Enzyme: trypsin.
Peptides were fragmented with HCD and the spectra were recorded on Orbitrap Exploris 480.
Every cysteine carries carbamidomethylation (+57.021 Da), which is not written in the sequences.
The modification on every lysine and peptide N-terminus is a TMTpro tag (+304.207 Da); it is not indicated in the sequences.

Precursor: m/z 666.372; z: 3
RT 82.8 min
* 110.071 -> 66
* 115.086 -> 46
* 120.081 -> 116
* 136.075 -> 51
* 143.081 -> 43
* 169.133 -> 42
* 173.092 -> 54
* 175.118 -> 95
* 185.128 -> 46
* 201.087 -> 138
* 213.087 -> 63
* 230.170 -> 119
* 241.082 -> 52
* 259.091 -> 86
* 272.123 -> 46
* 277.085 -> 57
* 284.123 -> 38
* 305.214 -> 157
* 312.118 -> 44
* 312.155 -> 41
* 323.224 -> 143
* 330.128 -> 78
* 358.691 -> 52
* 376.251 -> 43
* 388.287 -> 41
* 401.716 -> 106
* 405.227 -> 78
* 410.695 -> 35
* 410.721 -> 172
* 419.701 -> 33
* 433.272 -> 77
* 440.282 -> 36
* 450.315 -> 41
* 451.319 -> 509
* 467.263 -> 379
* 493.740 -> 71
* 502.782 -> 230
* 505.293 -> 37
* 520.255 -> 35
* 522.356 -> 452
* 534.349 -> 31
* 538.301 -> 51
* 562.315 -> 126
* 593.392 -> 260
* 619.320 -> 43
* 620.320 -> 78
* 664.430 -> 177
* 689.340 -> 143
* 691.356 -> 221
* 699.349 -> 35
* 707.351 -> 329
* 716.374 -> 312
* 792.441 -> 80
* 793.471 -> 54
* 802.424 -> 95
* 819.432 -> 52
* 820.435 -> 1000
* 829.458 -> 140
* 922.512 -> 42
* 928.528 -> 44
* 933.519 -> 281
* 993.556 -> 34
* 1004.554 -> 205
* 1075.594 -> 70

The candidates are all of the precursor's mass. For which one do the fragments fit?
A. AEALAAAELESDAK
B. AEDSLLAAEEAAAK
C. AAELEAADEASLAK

Answer B: AEDSLLAAEEAAAK. Series b and y, matched ions: 4 for A, 15 for B and 3 for C.

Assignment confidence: 99%
Explained peaks: 115.086 [internal-AA-CO], 143.081 [internal-AA], 173.092 [internal-AE-CO], 185.128 [internal-LA], 201.087 [internal-AE], 241.082 [internal-EE-H2O], 259.091 [internal-EE], 272.123 [internal-AAE], 305.214 [intact tag], 312.118 [internal-AEE-H2O], 330.128 [internal-AEE], 376.251 [b(1)], 451.319 [y(1)], 505.293 [b(2)], 522.356 [y(2)], 593.392 [y(3)], 620.320 [b(3)], 664.430 [y(4)], 689.340 [b(4)-H2O], 707.351 [b(4)], 792.441 [a(5)], 793.471 [y(5)], 802.424 [b(5)-H2O], 820.435 [b(5)], 922.512 [y(6)], 933.519 [b(6)], 993.556 [y(7)], 1004.554 [b(7)], 1075.594 [b(8)]